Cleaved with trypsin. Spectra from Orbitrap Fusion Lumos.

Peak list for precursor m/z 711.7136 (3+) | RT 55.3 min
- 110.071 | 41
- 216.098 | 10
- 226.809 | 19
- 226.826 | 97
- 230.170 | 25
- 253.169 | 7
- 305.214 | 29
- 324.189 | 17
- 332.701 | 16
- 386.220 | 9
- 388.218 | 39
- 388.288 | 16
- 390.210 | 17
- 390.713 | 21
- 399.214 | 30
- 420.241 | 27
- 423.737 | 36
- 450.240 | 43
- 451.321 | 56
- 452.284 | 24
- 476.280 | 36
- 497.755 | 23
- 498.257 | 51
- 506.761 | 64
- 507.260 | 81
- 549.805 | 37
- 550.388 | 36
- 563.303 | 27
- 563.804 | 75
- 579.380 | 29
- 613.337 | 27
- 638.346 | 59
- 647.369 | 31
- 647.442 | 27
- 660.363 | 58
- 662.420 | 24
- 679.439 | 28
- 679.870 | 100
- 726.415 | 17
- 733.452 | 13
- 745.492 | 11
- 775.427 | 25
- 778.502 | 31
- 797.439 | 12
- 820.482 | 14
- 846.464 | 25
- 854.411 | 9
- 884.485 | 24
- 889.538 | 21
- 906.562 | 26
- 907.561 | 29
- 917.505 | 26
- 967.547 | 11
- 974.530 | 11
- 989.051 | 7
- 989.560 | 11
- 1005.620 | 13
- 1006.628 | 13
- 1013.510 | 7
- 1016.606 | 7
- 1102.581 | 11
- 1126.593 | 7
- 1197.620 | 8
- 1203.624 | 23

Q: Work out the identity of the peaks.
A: 451.32 (y1 +K(+304.21)), 579.38 (y2 +Q), 726.42 (y3 +M(+15.99)), 884.49 (y5 +SA), 420.24 (b1 +(+304.21)-D), 647.37 (b3 +IN), 775.43 (b4 +Q), 846.46 (b5 +A), 917.51 (b6 +A), 974.53 (b7 +G), 1102.58 (b8 +Q), 662.42 (y3-CH4SO), 733.45 (y4-CH4SO), 390.71 (y4-NH3++), 820.48 (y5-CH4SO), 305.21 (whole tag)

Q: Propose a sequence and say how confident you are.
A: (+304.21)-DINQAAGQFSAM(+15.99)QK(+304.21) - high

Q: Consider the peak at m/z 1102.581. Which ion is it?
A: m/z 1102.581 is assigned as b8, that is, the first 8 residues (DINQAAGQ), charge 1+.

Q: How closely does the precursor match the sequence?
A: The calculated m/z comes out at 711.7133, for an error of +0.4 ppm.

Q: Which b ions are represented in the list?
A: b1, b3, b4, b5, b6, b7 and b8.